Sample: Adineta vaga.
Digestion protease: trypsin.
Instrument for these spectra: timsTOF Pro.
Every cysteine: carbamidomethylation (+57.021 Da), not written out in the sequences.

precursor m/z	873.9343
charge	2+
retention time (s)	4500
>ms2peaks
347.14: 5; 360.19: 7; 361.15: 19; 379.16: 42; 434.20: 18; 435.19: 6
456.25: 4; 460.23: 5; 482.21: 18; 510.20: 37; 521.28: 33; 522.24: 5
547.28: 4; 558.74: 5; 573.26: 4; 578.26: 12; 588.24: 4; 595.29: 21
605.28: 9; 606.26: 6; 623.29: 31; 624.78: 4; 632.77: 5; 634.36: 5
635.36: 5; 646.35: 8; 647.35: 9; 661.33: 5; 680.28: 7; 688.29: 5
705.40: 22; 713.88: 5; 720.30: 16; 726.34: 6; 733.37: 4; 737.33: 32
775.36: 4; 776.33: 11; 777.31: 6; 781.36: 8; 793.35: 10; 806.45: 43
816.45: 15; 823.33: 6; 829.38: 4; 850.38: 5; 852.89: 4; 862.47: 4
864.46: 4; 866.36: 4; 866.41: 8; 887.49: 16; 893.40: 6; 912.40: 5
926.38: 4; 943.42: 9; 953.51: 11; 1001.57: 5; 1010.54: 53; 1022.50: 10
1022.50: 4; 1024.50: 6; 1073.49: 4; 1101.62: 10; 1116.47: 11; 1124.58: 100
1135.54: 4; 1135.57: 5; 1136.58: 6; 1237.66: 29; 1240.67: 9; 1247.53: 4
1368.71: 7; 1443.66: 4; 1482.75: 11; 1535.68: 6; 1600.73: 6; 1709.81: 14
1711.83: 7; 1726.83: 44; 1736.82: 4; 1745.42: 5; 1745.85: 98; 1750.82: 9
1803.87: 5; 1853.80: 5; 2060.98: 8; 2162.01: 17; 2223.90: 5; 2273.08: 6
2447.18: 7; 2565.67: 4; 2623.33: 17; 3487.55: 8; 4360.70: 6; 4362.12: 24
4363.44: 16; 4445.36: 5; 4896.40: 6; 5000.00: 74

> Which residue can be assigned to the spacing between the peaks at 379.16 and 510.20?
Between the peaks lies a gap of 131.04, matching methionine (M), for which the residue mass is 131.04.

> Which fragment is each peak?
- y4, 521.28
- y5 +L, 634.36
- y6 +A, 705.40
- y7 +T, 806.45
- y8 +F, 953.51
- y9 +G, 1010.54
- y10 +N, 1124.58
- y11 +I, 1237.66
- y12 +M, 1368.71
- y13 +N, 1482.75
- b3 +YTN, 379.16
- b4 +M, 510.20
- b5 +I, 623.29
- b6 +N, 737.33
- b14, 1600.73
- y13-NH3²⁺, 733.37
- b3-H2O, 361.15
- b5-H2O, 605.28
- b5-NH3, 606.26
- b6-NH3, 720.30
- b7-H2O, 776.33
- a4, 482.21
- a5, 595.29
- internal-TNMI, 460.23

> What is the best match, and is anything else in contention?
* YTNMINGFTALCLTK, 99%

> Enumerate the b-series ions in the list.
b3, b4, b5, b6 and b14.

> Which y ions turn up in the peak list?
y4, y5, y6, y7, y8, y9, y10, y11, y12 and y13.

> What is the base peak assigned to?
Ion y10 is the peak at m/z 1124.58: the last 10 residues (NGFTALCLTK), charge 1+.

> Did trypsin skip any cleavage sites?
The peptide contains none.